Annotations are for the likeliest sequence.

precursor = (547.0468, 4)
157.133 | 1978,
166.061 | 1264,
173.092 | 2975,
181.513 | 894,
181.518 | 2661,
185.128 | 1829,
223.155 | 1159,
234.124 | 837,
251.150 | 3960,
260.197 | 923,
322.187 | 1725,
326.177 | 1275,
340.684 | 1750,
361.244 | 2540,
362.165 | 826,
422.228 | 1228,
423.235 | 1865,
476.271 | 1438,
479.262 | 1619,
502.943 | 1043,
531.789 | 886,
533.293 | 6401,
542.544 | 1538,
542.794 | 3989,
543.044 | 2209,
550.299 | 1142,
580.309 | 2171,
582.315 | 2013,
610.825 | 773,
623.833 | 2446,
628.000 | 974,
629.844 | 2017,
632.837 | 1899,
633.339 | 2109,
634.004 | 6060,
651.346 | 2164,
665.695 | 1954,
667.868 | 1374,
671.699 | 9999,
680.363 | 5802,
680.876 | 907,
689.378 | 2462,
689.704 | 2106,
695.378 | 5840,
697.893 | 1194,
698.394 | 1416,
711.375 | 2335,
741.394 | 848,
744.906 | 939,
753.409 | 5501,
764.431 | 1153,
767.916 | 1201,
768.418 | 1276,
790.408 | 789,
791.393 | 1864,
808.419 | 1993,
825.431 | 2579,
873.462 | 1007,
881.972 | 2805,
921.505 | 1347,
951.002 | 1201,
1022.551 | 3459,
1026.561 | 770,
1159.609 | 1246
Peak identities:
y2+ +LK 260.20
y3+ +T 361.24
y4+ +D 476.27
y5+ +G 533.29
y6+ +F 680.36
y6++ 340.68
y7+ +Q 808.42
y8+ +L 921.51
y9+ +T 1022.55
y10+ +H 1159.61
y10++ 580.31
y11++ +V 629.84
y12++ +Y 711.38
y13++ +L 767.92
y14++ +D 825.43
y15++ +L 881.97
y16+++ +H 634.00
y17+++ +I 671.70
y18+++ +A 695.38
b2+ +TA 173.09
b4+ +IH 423.24
b6+ +LD 651.35
b6++ 326.18
b7+ +L 764.43
b9+ +YV 1026.56
b10++ +H 582.32
b11++ +T 632.84
b11+++ 422.23
b12++ +L 689.38
b13++ +Q 753.41
y7-H2O+ 790.41
y7-NH3+ 791.39
y15-NH3++ 873.46
b6-H2O+ 633.34
b11-H2O++ 623.83
precursor-H2O++++ 542.54
precursor-NH3++++ 542.79
internal-AI-CO 157.13
internal-AI 185.13
internal-IH-CO 223.16
internal-IH 251.15
internal-AIH 322.19
internal-IHLD 479.26
precursor-NH3++++ iso1 543.04
y13++ iso1 768.42
Peptide candidates:
1) TAIHLDLYVHTLQFGDTLK	0.99
Error: +0.1 ppm | Intensity explained: 83% | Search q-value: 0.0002 | From protein: Central apparatus associated protein C1a-34 (CHLRE_06g256450v5, Q45QX4) | Residues: 48-66 | Protein's organism: Chlamydomonas reinhardtii | Precursor neutral mass: 2184.158 Da

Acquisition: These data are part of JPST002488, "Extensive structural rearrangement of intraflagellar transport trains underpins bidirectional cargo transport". Taxonomy: Chlamydomonas reinhardtii. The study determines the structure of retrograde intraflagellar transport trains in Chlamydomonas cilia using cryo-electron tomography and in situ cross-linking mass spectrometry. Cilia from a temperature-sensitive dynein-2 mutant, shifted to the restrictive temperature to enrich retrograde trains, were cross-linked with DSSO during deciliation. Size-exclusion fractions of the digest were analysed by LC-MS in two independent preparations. Protease used: trypsin. Instrument for these spectra: Orbitrap Eclipse.